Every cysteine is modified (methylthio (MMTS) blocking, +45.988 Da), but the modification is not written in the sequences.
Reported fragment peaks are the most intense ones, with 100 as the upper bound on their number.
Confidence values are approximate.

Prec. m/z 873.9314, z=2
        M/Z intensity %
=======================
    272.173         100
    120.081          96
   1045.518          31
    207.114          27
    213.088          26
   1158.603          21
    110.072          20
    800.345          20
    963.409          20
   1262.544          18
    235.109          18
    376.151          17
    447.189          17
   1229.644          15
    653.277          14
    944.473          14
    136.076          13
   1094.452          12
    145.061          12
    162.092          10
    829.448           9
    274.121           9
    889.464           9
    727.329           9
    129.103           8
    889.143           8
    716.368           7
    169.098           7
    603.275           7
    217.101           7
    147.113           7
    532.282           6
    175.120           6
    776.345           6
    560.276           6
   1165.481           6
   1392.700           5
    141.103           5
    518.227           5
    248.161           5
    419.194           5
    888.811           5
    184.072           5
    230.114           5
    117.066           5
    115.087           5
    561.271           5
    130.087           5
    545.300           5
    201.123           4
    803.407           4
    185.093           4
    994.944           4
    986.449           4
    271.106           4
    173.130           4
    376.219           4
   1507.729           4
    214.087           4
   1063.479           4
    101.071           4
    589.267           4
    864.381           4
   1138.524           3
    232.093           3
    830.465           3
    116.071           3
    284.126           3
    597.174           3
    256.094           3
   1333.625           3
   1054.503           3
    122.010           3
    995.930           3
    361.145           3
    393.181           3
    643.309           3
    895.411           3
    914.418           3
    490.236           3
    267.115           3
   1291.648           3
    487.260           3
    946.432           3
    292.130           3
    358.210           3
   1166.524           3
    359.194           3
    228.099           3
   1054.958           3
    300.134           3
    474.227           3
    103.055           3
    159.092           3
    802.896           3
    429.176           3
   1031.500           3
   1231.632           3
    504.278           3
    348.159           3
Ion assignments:
175.12	y1
272.17	y2
474.23	y4
603.28	y5
716.37	y6
829.45	y7
944.47	y8
1045.52	y9
1158.60	y10
1229.64	y11
1392.70	y12
1507.73	y13
802.90	y14^2+
518.23	b5
589.27	b6
803.41	b8
1031.50	b10
115.09	a2
561.27	a6
284.13	int APD
376.15	int PDY
447.19	int APDY
560.28	int PDYAL
136.08	imm(Y)
ID: AAPDYALTDLIESDPR
Chance of being right: 0.99
Chemical formula: C76H119N19O28 | Error: +0.6 ppm | Matched intensity: 35% | Source protein: Long-chain-fatty-acid--CoA ligase 2 (FAA2, P39518) | Precursor neutral mass: 1745.848 Da | Residues the ladder does not order: S13-D14

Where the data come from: In terms of species, the sample is from Saccharomyces cerevisiae. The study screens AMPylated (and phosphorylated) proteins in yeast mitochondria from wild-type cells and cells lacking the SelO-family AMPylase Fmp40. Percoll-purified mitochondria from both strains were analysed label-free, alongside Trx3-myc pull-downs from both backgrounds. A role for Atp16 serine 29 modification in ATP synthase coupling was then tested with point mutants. Conditions of this sample: material: mitochondria; method: Orbitrap Exploris 480, DDA positive mode. Enzymatic digestion was performed using trypsin.